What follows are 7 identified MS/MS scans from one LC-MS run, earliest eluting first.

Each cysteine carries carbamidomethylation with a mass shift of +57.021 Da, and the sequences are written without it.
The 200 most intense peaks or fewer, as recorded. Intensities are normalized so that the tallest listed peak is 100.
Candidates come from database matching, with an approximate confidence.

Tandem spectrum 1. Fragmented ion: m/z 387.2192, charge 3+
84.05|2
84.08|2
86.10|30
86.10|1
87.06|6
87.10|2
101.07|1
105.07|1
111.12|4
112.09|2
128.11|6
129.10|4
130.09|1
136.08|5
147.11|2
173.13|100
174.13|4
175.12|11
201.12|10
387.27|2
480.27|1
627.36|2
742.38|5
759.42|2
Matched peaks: a2 at 173.13; L/I immonium at 86.10; y1 at 175.12; b2 at 201.12; y6-NH3 at 742.38; a2+i at 174.13; R-NH3 immonium at 112.09; E-H2O immonium at 84.05; L/I immonium+i at 87.10; y5-NH3 at 627.36; y6 at 759.42; y8(2+) at 480.27
Peptide: SITVDAIRER - probable

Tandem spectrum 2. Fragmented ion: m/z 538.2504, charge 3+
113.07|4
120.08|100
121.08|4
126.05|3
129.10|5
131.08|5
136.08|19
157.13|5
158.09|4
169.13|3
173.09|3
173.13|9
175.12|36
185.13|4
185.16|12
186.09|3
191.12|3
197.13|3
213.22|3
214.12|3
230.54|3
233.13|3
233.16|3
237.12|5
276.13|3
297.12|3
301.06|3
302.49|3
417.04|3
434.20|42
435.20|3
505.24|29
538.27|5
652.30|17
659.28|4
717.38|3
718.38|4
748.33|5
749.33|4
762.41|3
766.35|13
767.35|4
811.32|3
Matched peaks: F immonium at 120.08; y4 at 434.20; y1 at 175.12; y5 at 505.24; y6 at 652.30; y7 at 766.35; b7 at 748.33; y7+i at 767.35; F immonium+i at 121.08; b6-H2O at 659.28; y1-NH3 at 158.09; y7-NH3 at 749.33; int QG at 186.09; y4+i at 435.20; int VN at 214.12; int FQ at 276.13
Peptide: ESFQQGAVNFAGSDR - probable

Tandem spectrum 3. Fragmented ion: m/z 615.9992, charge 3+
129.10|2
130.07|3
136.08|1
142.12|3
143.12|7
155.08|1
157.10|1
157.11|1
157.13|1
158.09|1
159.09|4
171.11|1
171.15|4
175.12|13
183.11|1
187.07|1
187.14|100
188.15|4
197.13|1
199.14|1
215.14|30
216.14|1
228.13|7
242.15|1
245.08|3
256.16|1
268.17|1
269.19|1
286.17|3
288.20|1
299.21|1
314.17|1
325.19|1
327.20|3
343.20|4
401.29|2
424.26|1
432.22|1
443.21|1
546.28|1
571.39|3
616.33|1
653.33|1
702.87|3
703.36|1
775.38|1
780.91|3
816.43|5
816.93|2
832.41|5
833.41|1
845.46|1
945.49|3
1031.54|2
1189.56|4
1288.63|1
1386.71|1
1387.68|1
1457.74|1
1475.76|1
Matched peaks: a2 at 187.14; b2 at 215.14; y1 at 175.12; int LG-CO at 143.12; int AGV at 228.13; y15(2+) at 816.43; y7-NH3 at 832.41; int VV-CO at 171.15; a2+i at 188.15; b4 at 343.20; y10-NH3 at 1189.56; y12(2+) at 702.87; int DE at 245.08; b3 at 286.17; y8-NH3 at 945.49; y14(2+) at 780.91; int AGVV at 327.20; y15(2+)+i at 816.93; int GV-CO at 129.10; int LAG at 242.15; y6-NH3 at 775.38; b2-H2O at 197.13; b4-H2O at 325.19; y11-NH3 at 1288.63; int VVD at 314.17; b3-H2O at 268.17; int VVDE at 443.21; b2+i at 216.14; y9(2+) at 546.28; int GVV at 256.16; y3 at 432.22; y1-NH3 at 158.09; int VV at 199.14; y11(2+) at 653.33; y12-NH3 at 1387.68; int GV at 157.10; y12-H2O at 1386.71; y12(2+)+i at 703.36; y1-H2O at 157.11; y7-NH3+i at 833.41; int LG at 171.11; b5-H2O at 424.26
Peptide: TLAGVVVDELGGFRQER - confident

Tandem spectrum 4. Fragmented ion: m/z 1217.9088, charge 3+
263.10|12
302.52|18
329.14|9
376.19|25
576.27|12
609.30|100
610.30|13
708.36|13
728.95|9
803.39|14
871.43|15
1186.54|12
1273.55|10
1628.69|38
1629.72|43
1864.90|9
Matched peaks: y5 at 609.30; y14 at 1628.69; b3 at 376.19; y7 at 871.43; b7 at 803.39; y6 at 708.36; b2 at 263.10; b5 at 576.27; y10 at 1186.54; y11 at 1273.55; int AEQ at 329.14
Peptide: FDLAEQVPLTAHASGGGIGTTPEESAEDYVPSYSR - probable

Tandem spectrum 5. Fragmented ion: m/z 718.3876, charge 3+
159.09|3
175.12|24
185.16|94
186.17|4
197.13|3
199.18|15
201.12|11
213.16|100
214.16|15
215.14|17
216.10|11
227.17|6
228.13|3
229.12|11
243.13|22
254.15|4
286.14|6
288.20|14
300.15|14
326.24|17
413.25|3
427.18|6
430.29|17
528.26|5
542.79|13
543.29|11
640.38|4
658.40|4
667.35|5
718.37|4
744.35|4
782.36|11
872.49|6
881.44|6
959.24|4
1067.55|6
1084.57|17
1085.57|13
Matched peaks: b2 at 213.16; a2 at 185.16; y1 at 175.12; int IE at 243.13; y3 at 430.29; y9 at 1084.57; int IT at 215.14; b3 at 326.24; b2+i at 214.16; int LI-CO at 199.18; int IEG at 300.15; y9(2+) at 542.79; y9+i at 1085.57; int ID-CO at 201.12; int ID at 229.12; y9(2+)+i at 543.29; y9-NH3 at 1067.55; y7 at 872.49; int DPDV at 427.18; int LI at 227.17; int GID at 286.14; a2+i at 186.17; y5-H2O at 640.38; y5 at 658.40; int IT-H2O at 197.13
Peptide: VLIEGIDITDPDVDIDRVR - probable

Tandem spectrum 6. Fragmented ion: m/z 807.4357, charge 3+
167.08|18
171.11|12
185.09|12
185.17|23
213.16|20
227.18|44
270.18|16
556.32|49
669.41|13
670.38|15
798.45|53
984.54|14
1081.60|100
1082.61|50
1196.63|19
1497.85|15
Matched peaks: y10 at 1081.60; y7 at 798.45; y10+i at 1082.61; y5 at 556.32; a2 at 185.17; b2 at 213.16; y11 at 1196.63; int PS-H2O at 167.08; b3 at 270.18; b7 at 670.38; y9 at 984.54; y6 at 669.41; int PS at 185.09; int LG at 171.11
Peptide: VLGLADTIVDNIDPSVELGNPIR - probable

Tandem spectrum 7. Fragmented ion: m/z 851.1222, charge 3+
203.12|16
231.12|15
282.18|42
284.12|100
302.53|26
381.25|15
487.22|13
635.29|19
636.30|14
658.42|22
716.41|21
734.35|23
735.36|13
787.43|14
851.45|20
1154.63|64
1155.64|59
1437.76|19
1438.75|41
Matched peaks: int PAD at 284.12; y11 at 1154.63; y11+i at 1155.64; int PAI at 282.18; b6 at 734.35; y6 at 658.42; b5 at 635.29; y14 at 1437.76; a2 at 203.12; int VPAI at 381.25; b2 at 231.12; b5+i at 636.30; b6+i at 735.36
Peptide: MVQFEVPAIVPADPDANVADLLVK - probable

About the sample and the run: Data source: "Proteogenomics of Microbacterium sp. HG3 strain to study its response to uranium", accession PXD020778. The sample was taken from Microbacterium sp. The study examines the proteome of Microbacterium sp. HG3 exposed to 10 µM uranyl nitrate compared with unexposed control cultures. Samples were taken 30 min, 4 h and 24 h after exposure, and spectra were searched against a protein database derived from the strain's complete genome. The proteins had been digested by trypsin. Instrument = Q Exactive HF.